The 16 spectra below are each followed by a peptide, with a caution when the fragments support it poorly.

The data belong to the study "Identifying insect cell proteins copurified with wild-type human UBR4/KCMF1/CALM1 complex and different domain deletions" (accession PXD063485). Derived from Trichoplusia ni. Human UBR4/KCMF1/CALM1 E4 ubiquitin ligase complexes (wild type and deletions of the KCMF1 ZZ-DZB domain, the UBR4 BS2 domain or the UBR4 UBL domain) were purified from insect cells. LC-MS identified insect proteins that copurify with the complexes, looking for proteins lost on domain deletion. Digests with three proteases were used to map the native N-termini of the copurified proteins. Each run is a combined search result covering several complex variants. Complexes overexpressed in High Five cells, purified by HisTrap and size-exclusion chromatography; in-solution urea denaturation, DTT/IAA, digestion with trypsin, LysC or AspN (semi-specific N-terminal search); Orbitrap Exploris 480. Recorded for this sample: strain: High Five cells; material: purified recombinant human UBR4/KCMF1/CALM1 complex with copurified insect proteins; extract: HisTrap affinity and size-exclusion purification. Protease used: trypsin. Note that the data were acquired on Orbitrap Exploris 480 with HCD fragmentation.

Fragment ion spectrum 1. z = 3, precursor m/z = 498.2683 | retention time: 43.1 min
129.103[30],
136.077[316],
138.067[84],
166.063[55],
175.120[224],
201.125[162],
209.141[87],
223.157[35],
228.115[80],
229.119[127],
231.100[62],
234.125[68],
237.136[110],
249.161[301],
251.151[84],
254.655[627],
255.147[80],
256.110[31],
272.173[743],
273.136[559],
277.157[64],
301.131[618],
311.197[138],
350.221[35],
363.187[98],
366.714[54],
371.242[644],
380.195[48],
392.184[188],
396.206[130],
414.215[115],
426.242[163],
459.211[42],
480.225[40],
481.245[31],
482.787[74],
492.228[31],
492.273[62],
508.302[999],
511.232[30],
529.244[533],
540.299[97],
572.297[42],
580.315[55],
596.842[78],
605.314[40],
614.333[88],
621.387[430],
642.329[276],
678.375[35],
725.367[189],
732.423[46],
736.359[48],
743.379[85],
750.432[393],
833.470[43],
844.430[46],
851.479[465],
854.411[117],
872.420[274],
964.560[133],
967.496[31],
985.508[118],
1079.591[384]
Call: HYIDITELHVPR [near certain]
Chemical formula: C68H105N19O19 | Backbone bonds with an ion: 11 of 11 | Taxon: Trichoplusia ni
Annotation:
- Imm-Y, 136.077
- y1, 175.120
- internal ID-CO, 201.125
- internal HV-CO, 209.141
- internal LH-CO, 223.157
- internal ID, 229.119
- internal TE, 231.100
- internal HV, 237.136
- internal YI-CO, 249.161
- internal LH, 251.151
- y4²⁺, 254.655
- y2-NH3, 255.147
- y2, 272.173
- a2, 273.136
- internal YI, 277.157
- b2, 301.131
- y5²⁺, 311.197
- internal LHV, 350.221
- b6-H2O²⁺, 363.187
- y6-H2O²⁺, 366.714
- y3, 371.242
- internal ELH, 380.195
- internal YID, 392.184
- b3-H2O, 396.206
- b3, 414.215
- y7²⁺, 426.242
- internal DITE, 459.211
- internal TELH, 481.245
- y8²⁺, 482.787
- prec-H2O³⁺, 492.273
- y4, 508.302
- b4-H2O, 511.232
- b4, 529.244
- y9²⁺, 540.299
- y10²⁺, 596.842
- a5, 614.333
- y5, 621.387
- b5, 642.329
- y11²⁺, 678.375
- b6-H2O, 725.367
- y6-H2O, 732.423
- b6, 743.379
- y6, 750.432
- y7-H2O, 833.470
- a7, 844.430
- y7, 851.479
- b7-H2O, 854.411
- b7, 872.420
- y8, 964.560
- b8-H2O, 967.496
- b8, 985.508
- y9, 1079.591

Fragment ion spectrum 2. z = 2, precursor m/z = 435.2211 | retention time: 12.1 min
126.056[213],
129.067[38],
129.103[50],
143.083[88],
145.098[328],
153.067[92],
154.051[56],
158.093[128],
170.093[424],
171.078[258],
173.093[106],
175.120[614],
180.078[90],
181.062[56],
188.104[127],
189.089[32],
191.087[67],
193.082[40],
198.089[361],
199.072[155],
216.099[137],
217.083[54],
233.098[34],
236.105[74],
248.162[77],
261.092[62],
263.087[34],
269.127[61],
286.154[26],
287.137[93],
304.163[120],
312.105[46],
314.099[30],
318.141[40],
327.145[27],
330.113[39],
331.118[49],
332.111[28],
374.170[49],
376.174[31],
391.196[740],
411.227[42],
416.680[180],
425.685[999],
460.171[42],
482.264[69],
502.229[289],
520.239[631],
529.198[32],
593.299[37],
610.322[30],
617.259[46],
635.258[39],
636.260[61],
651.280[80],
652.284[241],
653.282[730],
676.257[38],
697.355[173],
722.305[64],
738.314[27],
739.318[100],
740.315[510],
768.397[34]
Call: TASQAYTK [very likely]
Chemical formula: C37H60N10O14 | Backbone bonds with an ion: 6 of 7 | Taxon: Trichoplusia ni
Annotation:
- y1-H2O, 129.103
- a2, 145.098
- b2, 173.093
- y2, 248.162
- y3, 411.227
- y4, 482.264
- y5-NH3, 593.299
- y5, 610.322
- y6, 697.355
- y7, 768.397

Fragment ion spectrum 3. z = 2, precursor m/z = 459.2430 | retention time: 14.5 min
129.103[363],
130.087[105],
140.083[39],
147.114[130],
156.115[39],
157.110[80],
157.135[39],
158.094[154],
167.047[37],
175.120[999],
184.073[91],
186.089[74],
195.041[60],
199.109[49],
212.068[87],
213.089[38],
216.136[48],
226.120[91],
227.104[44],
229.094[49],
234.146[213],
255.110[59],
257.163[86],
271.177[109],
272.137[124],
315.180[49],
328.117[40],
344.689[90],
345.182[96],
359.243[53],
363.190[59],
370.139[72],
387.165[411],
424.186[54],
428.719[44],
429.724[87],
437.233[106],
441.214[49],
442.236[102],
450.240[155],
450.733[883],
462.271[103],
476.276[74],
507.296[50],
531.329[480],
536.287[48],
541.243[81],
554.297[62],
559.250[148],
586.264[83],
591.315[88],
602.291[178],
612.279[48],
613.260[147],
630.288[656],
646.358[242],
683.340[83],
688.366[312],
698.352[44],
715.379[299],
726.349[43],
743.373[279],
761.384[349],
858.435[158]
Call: RDDATAIR [very likely]
Chemical formula: C36H64N14O14 | Backbone bonds with an ion: 6 of 7 | Taxon: Trichoplusia ni
Annotation:
- y1-H2O, 157.110
- y1-NH3, 158.094
- y1, 175.120
- b2-NH3, 255.110
- y5-H2O²⁺, 257.163
- y2-NH3, 271.177
- b2, 272.137
- y3, 359.243
- b3-NH3, 370.139
- b3, 387.165
- prec-H2O²⁺, 450.240
- prec-NH3²⁺, 450.733
- y5, 531.329
- b5-H2O, 541.243
- b5, 559.250
- a6, 602.291
- b6-H2O, 612.279
- b6-NH3, 613.260
- b6, 630.288
- y6, 646.358
- a7, 715.379
- b7-NH3, 726.349
- b7, 743.373
- y7, 761.384

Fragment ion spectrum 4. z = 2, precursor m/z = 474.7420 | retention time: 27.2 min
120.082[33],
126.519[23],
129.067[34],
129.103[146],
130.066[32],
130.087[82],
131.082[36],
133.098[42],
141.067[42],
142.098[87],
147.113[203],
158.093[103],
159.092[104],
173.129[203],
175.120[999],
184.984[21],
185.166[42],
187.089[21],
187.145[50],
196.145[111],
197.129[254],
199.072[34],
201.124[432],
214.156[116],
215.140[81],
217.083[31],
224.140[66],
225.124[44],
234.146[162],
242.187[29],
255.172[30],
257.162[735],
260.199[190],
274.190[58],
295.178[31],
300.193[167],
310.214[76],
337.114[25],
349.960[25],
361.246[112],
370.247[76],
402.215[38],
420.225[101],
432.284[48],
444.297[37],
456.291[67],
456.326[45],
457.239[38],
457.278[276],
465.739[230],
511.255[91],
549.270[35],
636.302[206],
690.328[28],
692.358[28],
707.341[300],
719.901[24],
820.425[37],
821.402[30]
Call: QLASEWSK [near certain]
Chemical formula: C42H65N11O14 | Backbone bonds with an ion: 7 of 7 | Taxon: Trichoplusia ni
Annotation:
- y1-H2O, 129.103
- y1-NH3, 130.087
- y1, 147.113
- Imm-W, 159.092
- a2, 214.156
- b2-H2O, 224.140
- b2-NH3, 225.124
- y2, 234.146
- b3-H2O, 295.178
- y3-H2O, 402.215
- y3, 420.225
- prec-H2O²⁺, 465.739
- b5-H2O, 511.255
- y4, 549.270
- y5, 636.302
- y6, 707.341
- y7, 820.425

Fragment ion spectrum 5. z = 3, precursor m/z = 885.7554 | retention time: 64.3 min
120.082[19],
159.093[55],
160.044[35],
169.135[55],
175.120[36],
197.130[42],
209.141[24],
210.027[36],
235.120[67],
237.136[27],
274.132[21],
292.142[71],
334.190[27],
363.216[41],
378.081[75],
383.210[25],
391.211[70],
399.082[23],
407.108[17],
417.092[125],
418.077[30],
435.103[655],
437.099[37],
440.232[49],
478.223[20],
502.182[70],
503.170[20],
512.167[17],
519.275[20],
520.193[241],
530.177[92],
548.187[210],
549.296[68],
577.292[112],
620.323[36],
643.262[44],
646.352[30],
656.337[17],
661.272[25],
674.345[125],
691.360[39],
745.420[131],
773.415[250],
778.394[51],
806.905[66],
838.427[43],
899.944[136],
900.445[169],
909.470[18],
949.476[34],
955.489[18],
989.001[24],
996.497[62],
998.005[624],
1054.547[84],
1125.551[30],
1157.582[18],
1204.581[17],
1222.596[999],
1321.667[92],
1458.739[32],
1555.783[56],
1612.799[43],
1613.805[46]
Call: no confident match

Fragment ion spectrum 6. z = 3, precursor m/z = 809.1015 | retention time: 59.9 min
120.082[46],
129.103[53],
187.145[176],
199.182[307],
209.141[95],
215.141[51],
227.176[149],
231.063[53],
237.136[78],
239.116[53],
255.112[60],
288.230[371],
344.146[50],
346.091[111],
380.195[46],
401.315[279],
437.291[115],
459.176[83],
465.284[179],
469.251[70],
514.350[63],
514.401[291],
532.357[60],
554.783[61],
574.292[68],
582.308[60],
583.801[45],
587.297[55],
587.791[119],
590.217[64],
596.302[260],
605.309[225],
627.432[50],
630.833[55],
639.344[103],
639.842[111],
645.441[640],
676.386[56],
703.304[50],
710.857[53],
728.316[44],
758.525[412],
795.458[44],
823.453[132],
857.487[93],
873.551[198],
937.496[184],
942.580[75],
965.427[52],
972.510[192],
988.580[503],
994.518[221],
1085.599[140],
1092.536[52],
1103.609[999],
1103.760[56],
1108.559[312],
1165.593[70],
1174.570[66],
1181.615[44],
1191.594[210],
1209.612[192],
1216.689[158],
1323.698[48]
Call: unknown

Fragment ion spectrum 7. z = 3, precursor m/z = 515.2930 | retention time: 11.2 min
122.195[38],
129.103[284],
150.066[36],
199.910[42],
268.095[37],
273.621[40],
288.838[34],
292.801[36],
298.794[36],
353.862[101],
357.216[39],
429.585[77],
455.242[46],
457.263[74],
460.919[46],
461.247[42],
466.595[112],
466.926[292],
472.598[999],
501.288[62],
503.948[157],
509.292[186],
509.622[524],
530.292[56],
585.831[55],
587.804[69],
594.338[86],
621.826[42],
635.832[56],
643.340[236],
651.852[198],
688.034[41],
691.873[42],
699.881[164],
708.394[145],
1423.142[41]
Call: no peptide assigned

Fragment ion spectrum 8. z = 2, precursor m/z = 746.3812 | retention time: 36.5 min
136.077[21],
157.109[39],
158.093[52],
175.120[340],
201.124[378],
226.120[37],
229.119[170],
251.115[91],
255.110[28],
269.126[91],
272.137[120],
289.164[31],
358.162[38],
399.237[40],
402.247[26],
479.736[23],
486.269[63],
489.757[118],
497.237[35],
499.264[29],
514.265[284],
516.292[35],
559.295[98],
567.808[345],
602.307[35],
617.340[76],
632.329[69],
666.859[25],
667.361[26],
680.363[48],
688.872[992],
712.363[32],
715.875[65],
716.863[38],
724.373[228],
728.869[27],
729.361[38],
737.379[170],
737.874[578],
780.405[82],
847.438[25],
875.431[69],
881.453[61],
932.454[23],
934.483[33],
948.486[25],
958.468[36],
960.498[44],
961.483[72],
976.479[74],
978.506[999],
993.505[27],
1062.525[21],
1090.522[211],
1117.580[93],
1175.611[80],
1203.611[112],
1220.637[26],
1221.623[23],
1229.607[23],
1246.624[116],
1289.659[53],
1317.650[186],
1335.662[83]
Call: not identified

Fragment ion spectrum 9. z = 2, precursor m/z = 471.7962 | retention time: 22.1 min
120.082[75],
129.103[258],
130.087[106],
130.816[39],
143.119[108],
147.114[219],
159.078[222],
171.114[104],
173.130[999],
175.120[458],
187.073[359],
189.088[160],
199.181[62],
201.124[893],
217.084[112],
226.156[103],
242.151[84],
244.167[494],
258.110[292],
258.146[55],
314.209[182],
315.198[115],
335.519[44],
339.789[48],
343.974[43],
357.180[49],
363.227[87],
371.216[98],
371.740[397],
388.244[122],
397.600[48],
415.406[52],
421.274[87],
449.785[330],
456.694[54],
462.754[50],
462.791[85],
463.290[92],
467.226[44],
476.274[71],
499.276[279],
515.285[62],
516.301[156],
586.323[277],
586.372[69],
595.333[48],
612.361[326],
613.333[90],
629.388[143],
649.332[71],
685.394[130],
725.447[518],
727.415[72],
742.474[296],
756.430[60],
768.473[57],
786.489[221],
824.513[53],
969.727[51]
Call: TVLLQGRR [near certain]
Chemical formula: C40H75N15O11 | Backbone bonds with an ion: 6 of 7 | Taxon: Trichoplusia ni
Annotation:
- a2, 173.130
- y1, 175.120
- b2, 201.124
- internal LQ, 242.151
- b3, 314.209
- y5²⁺, 315.198
- y6-NH3²⁺, 363.227
- y3-NH3, 371.216
- y6²⁺, 371.740
- y3, 388.244
- y7²⁺, 421.274
- prec-H2O²⁺, 462.791
- prec-NH3²⁺, 463.290
- y4-NH3, 499.276
- y4, 516.301
- y5-NH3, 612.361
- y5, 629.388
- y6-NH3, 725.447
- y6, 742.474
- b7, 768.473
- y7-NH3, 824.513

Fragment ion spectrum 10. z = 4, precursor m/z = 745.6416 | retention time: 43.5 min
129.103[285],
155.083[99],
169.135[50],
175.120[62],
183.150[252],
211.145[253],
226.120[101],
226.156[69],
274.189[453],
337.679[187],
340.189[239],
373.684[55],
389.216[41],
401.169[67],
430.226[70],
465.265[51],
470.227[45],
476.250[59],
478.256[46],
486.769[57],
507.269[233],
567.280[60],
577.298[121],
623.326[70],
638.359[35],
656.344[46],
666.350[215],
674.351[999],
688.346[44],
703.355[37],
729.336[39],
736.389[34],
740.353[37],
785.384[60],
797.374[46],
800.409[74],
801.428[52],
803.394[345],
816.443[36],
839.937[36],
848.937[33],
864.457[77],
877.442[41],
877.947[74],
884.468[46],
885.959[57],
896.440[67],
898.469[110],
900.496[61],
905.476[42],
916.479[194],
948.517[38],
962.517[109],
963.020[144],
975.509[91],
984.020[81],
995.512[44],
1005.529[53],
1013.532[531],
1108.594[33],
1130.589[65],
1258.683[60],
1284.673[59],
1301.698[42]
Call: not identified

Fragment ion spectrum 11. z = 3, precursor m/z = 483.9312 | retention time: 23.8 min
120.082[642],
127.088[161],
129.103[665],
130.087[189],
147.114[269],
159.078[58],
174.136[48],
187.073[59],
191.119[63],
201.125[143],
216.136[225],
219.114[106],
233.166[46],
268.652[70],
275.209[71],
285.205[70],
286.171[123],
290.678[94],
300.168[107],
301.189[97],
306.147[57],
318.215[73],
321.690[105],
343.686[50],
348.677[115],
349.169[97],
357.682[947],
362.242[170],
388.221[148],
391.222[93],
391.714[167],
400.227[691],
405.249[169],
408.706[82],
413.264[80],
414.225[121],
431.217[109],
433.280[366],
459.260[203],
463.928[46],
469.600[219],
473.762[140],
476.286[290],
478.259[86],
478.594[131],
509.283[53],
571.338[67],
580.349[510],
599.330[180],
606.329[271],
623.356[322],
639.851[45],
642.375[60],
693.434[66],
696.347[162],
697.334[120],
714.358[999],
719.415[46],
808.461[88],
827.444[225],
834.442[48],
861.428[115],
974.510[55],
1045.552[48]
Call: none found

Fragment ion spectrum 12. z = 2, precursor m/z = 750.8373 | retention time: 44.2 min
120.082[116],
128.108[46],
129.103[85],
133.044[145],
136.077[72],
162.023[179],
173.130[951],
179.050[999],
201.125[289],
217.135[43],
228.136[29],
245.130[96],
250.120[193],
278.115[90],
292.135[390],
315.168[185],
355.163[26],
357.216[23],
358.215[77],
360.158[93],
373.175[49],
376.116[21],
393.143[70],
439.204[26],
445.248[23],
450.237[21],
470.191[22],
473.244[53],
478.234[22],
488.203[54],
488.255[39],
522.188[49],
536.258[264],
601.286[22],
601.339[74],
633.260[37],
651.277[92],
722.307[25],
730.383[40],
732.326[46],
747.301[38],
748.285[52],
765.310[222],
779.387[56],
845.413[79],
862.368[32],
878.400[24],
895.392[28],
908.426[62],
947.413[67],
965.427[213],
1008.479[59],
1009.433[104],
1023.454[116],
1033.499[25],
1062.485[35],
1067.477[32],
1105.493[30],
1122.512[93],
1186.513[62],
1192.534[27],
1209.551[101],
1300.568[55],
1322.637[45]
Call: not identified

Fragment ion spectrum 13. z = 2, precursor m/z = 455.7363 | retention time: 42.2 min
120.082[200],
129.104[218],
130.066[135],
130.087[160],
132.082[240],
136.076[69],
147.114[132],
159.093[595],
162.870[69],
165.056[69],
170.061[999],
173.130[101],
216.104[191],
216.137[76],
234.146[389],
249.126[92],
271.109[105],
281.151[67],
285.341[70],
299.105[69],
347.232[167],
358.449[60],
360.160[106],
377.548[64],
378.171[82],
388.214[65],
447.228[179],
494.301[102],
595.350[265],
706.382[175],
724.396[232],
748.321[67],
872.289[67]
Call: WETFLSK [near certain]
Chemical formula: C44H63N9O12 | Backbone bonds with an ion: 6 of 6 | Taxon: Trichoplusia ni
Annotation:
- Imm-F, 120.082
- y1-H2O, 129.104
- y1-NH3, 130.087
- y1, 147.114
- Imm-W, 159.093
- y2-H2O, 216.137
- y2, 234.146
- internal TF, 249.126
- y3, 347.232
- internal ETF-H2O, 360.160
- internal ETF, 378.171
- prec-NH3²⁺, 447.228
- y4, 494.301
- y5, 595.350
- y6-H2O, 706.382
- y6, 724.396

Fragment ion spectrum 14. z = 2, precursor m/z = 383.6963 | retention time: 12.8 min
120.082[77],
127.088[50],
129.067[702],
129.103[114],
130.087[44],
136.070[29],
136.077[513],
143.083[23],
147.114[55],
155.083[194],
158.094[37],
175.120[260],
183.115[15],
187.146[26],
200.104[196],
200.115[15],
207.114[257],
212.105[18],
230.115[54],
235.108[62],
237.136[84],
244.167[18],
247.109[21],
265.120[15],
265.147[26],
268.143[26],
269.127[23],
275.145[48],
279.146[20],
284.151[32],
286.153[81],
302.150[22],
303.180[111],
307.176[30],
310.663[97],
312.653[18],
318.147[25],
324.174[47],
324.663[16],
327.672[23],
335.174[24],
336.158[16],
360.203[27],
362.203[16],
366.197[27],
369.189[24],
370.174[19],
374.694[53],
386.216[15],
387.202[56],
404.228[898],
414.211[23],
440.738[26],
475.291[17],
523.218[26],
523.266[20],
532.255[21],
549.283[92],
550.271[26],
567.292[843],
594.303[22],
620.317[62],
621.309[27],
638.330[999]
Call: GAAYTQR [very likely]
Chemical formula: C32H51N11O11 | Backbone bonds with an ion: 5 of 6 | Taxon: Trichoplusia ni
Annotation:
- b2, 129.067
- Imm-Y, 136.077
- internal AA, 143.083
- y1-NH3, 158.094
- y1, 175.120
- b3, 200.104
- internal AY-CO, 207.114
- internal TQ-H2O, 212.105
- internal TQ, 230.115
- internal AY, 235.108
- internal YT-H2O, 247.109
- internal YT, 265.120
- y4-H2O²⁺, 275.145
- y4²⁺, 284.151
- y2-NH3, 286.153
- y2, 303.180
- y5-H2O²⁺, 310.663
- internal AYT-H2O, 318.147
- internal AYT, 336.158
- prec-H2O²⁺, 374.694
- y3-H2O, 386.216
- y3-NH3, 387.202
- y3, 404.228
- y4-H2O, 549.283
- y4-NH3, 550.271
- y4, 567.292
- y5-H2O, 620.317
- y5-NH3, 621.309
- y5, 638.330

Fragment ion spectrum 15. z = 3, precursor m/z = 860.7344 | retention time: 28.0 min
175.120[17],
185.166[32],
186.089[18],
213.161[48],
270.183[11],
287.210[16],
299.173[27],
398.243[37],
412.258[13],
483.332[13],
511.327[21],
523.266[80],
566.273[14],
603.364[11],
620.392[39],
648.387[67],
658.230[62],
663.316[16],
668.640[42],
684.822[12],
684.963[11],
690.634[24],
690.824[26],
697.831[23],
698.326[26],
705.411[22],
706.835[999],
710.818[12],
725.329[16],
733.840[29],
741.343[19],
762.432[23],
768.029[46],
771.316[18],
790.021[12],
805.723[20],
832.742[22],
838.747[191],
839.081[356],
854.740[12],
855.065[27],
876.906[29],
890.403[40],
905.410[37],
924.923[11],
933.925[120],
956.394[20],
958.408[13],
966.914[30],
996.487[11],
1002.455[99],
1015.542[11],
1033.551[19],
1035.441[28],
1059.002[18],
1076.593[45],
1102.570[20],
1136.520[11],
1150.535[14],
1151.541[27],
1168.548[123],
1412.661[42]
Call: unidentified

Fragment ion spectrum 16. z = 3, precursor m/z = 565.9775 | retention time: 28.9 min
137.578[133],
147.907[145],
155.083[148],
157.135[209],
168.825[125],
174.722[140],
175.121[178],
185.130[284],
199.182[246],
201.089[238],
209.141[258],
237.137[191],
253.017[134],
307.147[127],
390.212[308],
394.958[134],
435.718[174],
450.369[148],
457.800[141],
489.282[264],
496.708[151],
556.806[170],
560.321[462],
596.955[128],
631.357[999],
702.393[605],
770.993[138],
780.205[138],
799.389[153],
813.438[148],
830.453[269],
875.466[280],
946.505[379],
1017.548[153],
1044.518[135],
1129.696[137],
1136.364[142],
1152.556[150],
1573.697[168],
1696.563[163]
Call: LLQQGPTQQAAAVSQR [very likely]
Chemical formula: C71H122N24O24 | Backbone bonds with an ion: 7 of 15 | Taxon: Trichoplusia ni
Annotation:
- y1, 175.121
- a2, 199.182
- y3, 390.212
- y4, 489.282
- y5, 560.321
- y6, 631.357
- y7, 702.393
- y8, 830.453